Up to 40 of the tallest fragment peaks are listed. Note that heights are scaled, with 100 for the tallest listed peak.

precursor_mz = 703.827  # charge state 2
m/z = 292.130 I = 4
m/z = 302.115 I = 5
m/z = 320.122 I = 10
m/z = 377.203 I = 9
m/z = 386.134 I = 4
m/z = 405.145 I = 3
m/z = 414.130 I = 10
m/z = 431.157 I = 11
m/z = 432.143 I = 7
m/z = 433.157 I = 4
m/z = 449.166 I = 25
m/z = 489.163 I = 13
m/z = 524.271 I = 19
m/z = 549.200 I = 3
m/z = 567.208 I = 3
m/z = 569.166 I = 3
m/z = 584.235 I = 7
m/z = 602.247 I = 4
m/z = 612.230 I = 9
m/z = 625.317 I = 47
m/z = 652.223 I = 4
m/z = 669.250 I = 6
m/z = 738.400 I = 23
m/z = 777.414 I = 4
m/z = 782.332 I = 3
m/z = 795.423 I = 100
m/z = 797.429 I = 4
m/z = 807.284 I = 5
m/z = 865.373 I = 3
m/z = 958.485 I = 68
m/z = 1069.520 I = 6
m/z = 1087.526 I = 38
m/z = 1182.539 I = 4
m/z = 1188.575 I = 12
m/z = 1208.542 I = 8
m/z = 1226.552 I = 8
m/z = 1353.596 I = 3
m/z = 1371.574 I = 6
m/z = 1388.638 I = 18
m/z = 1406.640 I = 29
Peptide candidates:
#1 W(+31.99)TEYGLTFTEK: 90%
Modifications: dioxidation on W1
Formula: C65H91N13O22
Theoretical neutral mass: 1405.6402 Da
Bond coverage: 8 of 10
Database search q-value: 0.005
Protein match: Non-selective voltage-gated ion channel VDAC1 (VDAC1, P21796)
Species: Homo sapiens
Observed mass: 1405.639 Da
Residues the ladder does not order: T9-K11
Fragment ions: 292.130 [a2], 302.115 [b2-H2O], 320.122 [b2], 377.203 [y3], 431.157 [b3-H2O], 449.166 [b3], 524.271 [y4], 584.235 [a4], 612.230 [b4], 625.317 [y5], 669.250 [b5], 738.400 [y6], 777.414 [y7-H2O], 782.332 [b6], 795.423 [y7], 865.373 [b7-H2O], 958.485 [y8], 1069.520 [y9-H2O], 1087.526 [y9], 1188.575 [y10], 1406.640 [precursor]

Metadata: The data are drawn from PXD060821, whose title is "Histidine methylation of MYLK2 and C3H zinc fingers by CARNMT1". The study covers Caenorhabditis elegans and Homo sapiens. Conditions of this sample: strain: Flp-In T-REx 293 (HEK293-derived). For digestion, trypsin was used. For these measurements the instrument was timsTOF Pro.